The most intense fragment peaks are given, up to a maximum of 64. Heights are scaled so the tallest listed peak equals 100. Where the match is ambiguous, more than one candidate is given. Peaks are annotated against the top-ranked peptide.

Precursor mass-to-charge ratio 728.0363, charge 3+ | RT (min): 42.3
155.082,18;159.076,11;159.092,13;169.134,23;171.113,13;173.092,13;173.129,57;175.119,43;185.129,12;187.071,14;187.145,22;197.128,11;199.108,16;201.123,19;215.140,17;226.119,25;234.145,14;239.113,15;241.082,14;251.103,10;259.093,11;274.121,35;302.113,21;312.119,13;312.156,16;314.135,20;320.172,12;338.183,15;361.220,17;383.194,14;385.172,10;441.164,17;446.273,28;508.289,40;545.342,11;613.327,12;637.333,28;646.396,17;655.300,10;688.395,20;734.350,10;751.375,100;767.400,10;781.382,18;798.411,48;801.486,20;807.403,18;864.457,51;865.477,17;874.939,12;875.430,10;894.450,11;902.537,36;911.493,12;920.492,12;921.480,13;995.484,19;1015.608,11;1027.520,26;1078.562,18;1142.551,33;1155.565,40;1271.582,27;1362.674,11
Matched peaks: y1 = 175.119; int. AL = 185.129; y3 = 361.220; y4 = 508.289; b5 = 613.327; y5 = 637.333; y6-NH3 = 734.350; y6 = 751.375; b7-NH3 = 781.382; b7 = 798.411; y7 = 864.457; b8 = 911.493; b17-H2O++ = 995.484; y8 = 1027.520; y9 = 1142.551; b10 = 1155.565; y10 = 1271.582
Interpretation: KQNLENALEDYLNEFSVR
Reliability: high
Mods: none; Intensity explained: 40%; Protein match: Complement component C9 (C9, A0A384C7Q7); Observed mass: 2181.087 Da; Order not shown by the fragments: K1-E5, N6-A7, S16-V17

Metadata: organism=Ursus arctos arctos. Conditions of this sample: material: blood plasma (EDTA); extract: 50K MWCO filter permeate. Enzyme used for proteolysis: trypsin. Setup: Q Exactive HF, HCD.